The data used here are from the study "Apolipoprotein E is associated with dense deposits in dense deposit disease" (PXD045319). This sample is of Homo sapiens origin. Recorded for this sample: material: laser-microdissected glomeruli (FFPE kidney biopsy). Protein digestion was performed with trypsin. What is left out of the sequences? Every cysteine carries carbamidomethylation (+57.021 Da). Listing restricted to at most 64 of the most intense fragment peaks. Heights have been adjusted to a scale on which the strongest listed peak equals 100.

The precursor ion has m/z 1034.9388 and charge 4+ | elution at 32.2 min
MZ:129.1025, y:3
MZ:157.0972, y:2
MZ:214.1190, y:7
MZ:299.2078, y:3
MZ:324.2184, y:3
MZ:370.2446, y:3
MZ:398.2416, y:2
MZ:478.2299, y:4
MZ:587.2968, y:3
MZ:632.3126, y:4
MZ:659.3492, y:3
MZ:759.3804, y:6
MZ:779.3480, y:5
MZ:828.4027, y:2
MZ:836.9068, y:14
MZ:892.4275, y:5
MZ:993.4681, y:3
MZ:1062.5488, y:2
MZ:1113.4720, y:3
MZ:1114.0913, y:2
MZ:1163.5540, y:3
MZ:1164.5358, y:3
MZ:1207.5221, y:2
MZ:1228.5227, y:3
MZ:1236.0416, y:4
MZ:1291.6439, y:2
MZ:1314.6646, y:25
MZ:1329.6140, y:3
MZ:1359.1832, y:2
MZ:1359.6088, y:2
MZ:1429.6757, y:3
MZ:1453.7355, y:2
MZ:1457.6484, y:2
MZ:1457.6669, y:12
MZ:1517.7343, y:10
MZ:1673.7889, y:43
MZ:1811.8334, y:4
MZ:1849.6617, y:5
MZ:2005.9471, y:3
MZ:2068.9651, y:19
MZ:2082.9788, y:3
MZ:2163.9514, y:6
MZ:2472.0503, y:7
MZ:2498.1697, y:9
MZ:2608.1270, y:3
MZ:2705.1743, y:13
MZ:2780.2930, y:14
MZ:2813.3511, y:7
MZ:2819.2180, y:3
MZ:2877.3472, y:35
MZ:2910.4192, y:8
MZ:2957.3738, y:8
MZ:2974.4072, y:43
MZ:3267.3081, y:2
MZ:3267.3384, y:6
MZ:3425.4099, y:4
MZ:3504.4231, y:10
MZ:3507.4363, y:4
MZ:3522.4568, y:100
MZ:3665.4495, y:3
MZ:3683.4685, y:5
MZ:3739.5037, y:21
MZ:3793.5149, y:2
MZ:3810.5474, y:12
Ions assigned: a2 = 129.1025 | b2 = 157.0972 | b3 = 214.1190 | a5 = 370.2446 | b5 = 398.2416 | y16-H2O++ = 828.4027 | y31+++ = 1113.4720 | y23++ = 1207.5221 | y24++ = 1236.0416 | y12-H2O = 1329.6140 | y16 = 1673.7889 | y21 = 2163.9514 | y25 = 2608.1270 | y26 = 2705.1743 | y27 = 2819.2180 | y30 = 3267.3384 | y32 = 3425.4099 | y33-H2O = 3504.4231 | y33 = 3522.4568 | y34-NH3 = 3665.4495 | y35 = 3739.5037 | y36-NH3 = 3793.5149 | y36 = 3810.5474
Best hit: GVGLAGCPSACQCNPHGSYGGTCDPATGQ(+0.98)CSCRPGVGGLR - 25%; another sequence or form - 75%